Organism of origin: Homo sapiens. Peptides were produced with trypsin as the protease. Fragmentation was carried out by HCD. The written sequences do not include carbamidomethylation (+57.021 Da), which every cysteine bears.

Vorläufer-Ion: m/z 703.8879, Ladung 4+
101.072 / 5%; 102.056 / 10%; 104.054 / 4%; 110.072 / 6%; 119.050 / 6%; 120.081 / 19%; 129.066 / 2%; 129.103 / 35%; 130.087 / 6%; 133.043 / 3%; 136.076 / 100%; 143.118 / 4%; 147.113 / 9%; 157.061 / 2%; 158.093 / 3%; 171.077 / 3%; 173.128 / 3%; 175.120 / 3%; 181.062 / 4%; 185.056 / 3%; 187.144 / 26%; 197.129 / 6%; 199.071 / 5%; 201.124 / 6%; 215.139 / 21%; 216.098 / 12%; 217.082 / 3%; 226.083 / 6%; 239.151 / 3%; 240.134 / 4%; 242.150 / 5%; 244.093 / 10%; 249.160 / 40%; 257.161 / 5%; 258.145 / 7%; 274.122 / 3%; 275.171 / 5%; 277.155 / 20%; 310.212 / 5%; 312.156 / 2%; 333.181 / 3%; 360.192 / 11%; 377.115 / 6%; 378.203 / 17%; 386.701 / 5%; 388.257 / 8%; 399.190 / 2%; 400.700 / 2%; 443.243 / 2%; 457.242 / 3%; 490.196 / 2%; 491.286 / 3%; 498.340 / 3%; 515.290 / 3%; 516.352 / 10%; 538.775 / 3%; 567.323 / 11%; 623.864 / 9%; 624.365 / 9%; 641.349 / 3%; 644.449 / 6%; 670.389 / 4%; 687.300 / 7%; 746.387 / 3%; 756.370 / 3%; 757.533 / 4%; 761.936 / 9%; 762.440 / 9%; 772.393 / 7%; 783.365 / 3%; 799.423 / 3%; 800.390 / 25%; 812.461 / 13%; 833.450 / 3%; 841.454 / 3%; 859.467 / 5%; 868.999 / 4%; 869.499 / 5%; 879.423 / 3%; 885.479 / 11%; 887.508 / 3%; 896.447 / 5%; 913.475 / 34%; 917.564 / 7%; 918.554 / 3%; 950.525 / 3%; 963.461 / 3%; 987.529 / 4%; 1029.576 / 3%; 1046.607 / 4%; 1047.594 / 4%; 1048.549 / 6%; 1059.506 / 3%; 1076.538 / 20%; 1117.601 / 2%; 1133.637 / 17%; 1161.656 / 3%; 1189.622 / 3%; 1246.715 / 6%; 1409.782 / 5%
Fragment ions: immonium Q = 101.07, immonium E = 102.06, y1-H2O = 129.10, y1-NH3 = 130.09, immonium C(cam) = 133.04, immonium Y = 136.08, y1 = 147.11, int(IS-CO) = 173.13, int(TL-CO) = 187.14, int(TL-H2O) = 197.13, int(SE-H2O) = 199.07, int(IS) = 201.12, int(TL) = 215.14, a2 = 216.10, int(SE) = 217.08, b2-H2O = 226.08, int(LQ) = 242.15, b2 = 244.09, int(IY-CO) = 249.16, y2-H2O = 257.16, y2-NH3 = 258.15, int(CL) = 274.12, y2 = 275.17, int(IY) = 277.16, int(YIT-H2O) = 360.19, int(SEC) = 377.12, int(YIT) = 378.20, y3 = 388.26, b7^2 = 400.70, b8^2 = 457.24, int(ISEC) = 490.20, int(TLIY) = 491.29, y4-H2O = 498.34, y8-NH3^2 = 515.29, y4 = 516.35, b9^2 = 538.78, y9^2 = 567.32, y10^2 = 623.86, y10^2 isotope = 624.37, y5 = 644.45, b6 = 687.30, y6 = 757.53, y12^2 = 761.94, y12^2 isotope = 762.44, a7 = 772.39, b7-NH3 = 783.37, b7 = 800.39, y13^2 = 812.46, y14^2 = 869.00, y14^2 isotope = 869.50, a8 = 885.48, b8-NH3 = 896.45, b8 = 913.48, y7 = 917.56, y15^2 = 950.53, y8-NH3 = 1029.58, y8 = 1046.61, a9 = 1048.55, b9-NH3 = 1059.51, b9 = 1076.54, y9 = 1133.64, b10 = 1189.62, y10 = 1246.72, y11 = 1409.78
ID: NEADRTLIYITLYISECLKKLQK (confidence 99%)
Chemical formula: C126H210N32O38S
Theoretical neutral mass: 2811.5205 Da
Mass error: +0.7 ppm
Backbone bonds with an ion: 18 of 22